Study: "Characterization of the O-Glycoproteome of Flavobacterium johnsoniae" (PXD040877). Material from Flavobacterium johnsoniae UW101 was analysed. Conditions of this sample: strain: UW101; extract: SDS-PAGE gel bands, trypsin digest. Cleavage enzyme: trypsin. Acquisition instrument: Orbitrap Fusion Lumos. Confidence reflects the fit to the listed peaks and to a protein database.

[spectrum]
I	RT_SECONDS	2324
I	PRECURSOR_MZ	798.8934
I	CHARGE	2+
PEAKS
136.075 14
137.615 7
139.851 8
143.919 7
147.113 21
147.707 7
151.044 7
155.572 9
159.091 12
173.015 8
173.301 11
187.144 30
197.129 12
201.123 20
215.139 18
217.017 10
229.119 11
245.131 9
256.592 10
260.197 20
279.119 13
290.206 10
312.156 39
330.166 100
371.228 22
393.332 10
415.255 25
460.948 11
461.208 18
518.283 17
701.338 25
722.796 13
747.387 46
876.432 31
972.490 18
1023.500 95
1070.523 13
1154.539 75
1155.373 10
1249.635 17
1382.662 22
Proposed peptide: ITDIMFEGTAEELK, very high
Molecular formula: C70H113N15O25S
Calculated mass: 1595.7753 Da
Precursor error: -1.9 ppm
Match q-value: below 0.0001
Precursor neutral mass: 1595.772 Da
Residues whose order the peaks leave open: I1-T2, G8-A10
Annotated peaks:
| m/z | ion |
|---|---|
| 147.113 | y1 |
| 260.197 | y2 |
| 518.283 | y4 |
| 747.387 | y7 |
| 876.432 | y8 |
| 1023.500 | y9 |
| 1154.539 | y10 |
| 1382.662 | y12 |
| 215.139 | b2 |
| 330.166 | b3 |
| 371.228 | y3-H2O |
| 197.129 | b2-H2O |
| 312.156 | b3-H2O |
| 187.144 | a2 |
| 201.123 | int(DI-CO) |
| 229.119 | int(DI) |
| 245.131 | int(IM) |
| 279.119 | int(MF) |
| 461.208 | int(TDIM) |